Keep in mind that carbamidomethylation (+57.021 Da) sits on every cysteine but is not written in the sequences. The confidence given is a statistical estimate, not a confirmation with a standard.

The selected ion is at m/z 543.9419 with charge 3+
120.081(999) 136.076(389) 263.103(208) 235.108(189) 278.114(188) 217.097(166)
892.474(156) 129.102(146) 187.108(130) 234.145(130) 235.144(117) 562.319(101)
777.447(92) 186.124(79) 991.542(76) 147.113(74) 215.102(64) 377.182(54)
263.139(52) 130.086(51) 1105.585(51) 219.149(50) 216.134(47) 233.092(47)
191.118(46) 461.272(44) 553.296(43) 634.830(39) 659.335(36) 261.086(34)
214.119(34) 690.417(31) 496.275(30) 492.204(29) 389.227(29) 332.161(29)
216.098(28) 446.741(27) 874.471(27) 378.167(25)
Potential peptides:
- FDVYNVDSKTNISK (firm, 99%)
PTMs: none | Chemical formula: C72H112N18O25 | Backbone bonds with an ion: 11 of 13 | Order not shown by the fragments: F1-D2, N11-I12
Peak identities:
- imm. F, 120.081
- y1-H2O, 129.102
- y1-NH3, 130.086
- imm. Y, 136.076
- y1, 147.113
- internal NV-CO, 186.124
- internal DV-CO, 187.108
- internal NV, 214.119
- internal DV, 215.102
- internal TN, 216.098
- y2-H2O, 216.134
- y2, 234.145
- a2, 235.108
- internal VY-CO, 235.144
- b2, 263.103
- internal VY, 263.139
- internal YN, 278.114
- internal VYN, 377.182
- internal DVY, 378.167
- y7++, 389.227
- y8++, 446.741
- y4, 461.272
- y9++, 496.275
- y10++, 553.296
- y5, 562.319
- y11++, 634.830
- y6, 690.417
- y7, 777.447
- y8-H2O, 874.471
- y8, 892.474
- y9, 991.542
- y10, 1105.585

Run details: Sample details: run type: standard. Precursor fragmentation: HCD. The peptides are synthetic standards.